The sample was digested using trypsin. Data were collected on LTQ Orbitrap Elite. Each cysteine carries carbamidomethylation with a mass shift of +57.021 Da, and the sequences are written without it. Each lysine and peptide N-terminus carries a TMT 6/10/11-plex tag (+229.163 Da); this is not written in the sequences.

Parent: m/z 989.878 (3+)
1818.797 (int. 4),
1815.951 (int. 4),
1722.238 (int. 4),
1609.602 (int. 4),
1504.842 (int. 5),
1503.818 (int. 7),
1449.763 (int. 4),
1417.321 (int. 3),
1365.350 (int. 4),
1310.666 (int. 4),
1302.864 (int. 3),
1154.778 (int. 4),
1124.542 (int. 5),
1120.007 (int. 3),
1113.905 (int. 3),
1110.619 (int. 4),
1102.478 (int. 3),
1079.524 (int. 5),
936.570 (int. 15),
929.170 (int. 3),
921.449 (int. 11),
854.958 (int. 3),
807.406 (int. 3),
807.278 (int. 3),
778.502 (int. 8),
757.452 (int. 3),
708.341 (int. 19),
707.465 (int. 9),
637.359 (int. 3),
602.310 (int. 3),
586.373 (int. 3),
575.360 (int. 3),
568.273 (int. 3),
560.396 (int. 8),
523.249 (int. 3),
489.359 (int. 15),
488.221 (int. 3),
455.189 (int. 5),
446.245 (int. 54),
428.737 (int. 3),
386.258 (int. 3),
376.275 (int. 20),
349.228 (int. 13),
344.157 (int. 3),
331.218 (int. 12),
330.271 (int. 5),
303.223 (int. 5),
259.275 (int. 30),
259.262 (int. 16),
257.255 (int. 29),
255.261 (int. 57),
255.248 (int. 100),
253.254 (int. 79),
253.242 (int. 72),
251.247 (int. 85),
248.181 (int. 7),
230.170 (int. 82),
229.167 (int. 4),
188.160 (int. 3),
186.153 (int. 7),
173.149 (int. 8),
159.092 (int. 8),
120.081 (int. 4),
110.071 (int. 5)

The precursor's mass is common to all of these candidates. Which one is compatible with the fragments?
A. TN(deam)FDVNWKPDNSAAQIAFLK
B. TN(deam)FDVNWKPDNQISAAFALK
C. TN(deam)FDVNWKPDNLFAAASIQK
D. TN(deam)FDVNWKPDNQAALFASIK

Option B. In terms of matched b and y ions, the counts are 9 for A, 11 for B, 7 for C and 8 for D.

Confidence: 0.99
Fragment assignments: {"Imm-F": 120.081, "Imm-W": 159.092, "cleaved tag": 230.170, "a1+": 303.223, "b1+": 331.218, "y1+": 376.275, "b2+": 446.245, "internal PDNQ": 455.189, "y2+": 489.359, "y3+": 560.396, "internal PDNQI": 568.273, "y4+": 707.465, "b4+": 708.341, "internal VNWK": 757.452, "y5+": 778.502, "b5+": 807.406, "b6+": 921.449, "y7+": 936.570}